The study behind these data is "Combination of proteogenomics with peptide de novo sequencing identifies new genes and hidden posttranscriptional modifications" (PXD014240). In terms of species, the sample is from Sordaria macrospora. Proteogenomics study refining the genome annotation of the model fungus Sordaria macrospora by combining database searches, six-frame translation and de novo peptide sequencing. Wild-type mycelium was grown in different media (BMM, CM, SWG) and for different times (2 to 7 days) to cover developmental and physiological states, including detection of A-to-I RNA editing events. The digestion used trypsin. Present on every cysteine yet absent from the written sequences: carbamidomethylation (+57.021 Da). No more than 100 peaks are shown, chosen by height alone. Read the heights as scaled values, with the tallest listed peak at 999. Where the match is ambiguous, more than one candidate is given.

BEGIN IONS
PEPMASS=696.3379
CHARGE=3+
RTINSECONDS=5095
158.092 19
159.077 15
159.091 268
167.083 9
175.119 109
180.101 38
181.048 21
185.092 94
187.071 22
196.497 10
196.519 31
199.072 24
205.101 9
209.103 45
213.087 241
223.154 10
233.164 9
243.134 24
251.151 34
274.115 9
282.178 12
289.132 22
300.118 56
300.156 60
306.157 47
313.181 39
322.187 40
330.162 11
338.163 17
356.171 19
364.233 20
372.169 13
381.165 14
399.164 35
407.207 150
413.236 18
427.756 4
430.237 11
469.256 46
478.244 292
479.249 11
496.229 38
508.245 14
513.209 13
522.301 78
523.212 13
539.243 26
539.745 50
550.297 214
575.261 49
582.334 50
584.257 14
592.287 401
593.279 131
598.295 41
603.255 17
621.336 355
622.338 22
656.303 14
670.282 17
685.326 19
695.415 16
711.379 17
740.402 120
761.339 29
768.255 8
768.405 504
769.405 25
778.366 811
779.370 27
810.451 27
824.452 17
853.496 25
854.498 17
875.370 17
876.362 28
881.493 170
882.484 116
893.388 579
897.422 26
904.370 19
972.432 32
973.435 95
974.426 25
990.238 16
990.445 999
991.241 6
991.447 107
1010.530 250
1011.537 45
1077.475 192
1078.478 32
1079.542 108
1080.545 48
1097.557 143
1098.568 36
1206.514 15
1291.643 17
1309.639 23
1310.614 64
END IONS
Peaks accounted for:
175.119	y1
306.157	y2
407.207	y3
478.244	y4
592.287	y5
778.366	y6
893.388	y7
990.445	y8
1077.475	y9
539.243	y9++
1206.514	y10
187.071	b2
300.156	b3
413.236	b4
550.297	b5
621.336	b6
768.405	b7
881.493	b8
1010.530	b9
1097.557	b10
1309.639	b12
158.092	y1-NH3
289.132	y2-NH3
575.261	y5-NH3
761.339	y6-NH3
876.362	y7-NH3
972.432	y8-H2O
1079.542	b10-H2O
1291.643	b12-H2O
159.077	a2
522.301	a5
853.496	a8
167.083	int(SP-H2O)
185.092	int(SP)
209.103	int(HA)
213.087	int(PD)
223.154	int(LH-CO)
243.134	int(LE)
251.151	int(LH)
300.118	int(SPD)
322.187	int(LHA)
356.171	int(HAF)
364.233	int(ILH)
372.169	int(WNA)
399.164	int(PDW)
469.256	int(LHAF)
513.209	int(PDWN)
159.091	imm W
479.249	y4 isotope
622.338	b6 isotope
769.405	b7 isotope
779.370	y6 isotope
854.498	a8 isotope
991.447	y8 isotope
1011.537	b9 isotope
1078.478	y9 isotope
1080.545	b10-H2O isotope
1098.568	b10 isotope
Candidate: ADILHAFLESPDWNATMR, probability 0.99
PTMs: none; Elemental formula: C93H139N25O28S; Calculated mass: 2085.9942 Da; Precursor mass error: -1.1 ppm; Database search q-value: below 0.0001; Measured neutral mass: 2085.992 Da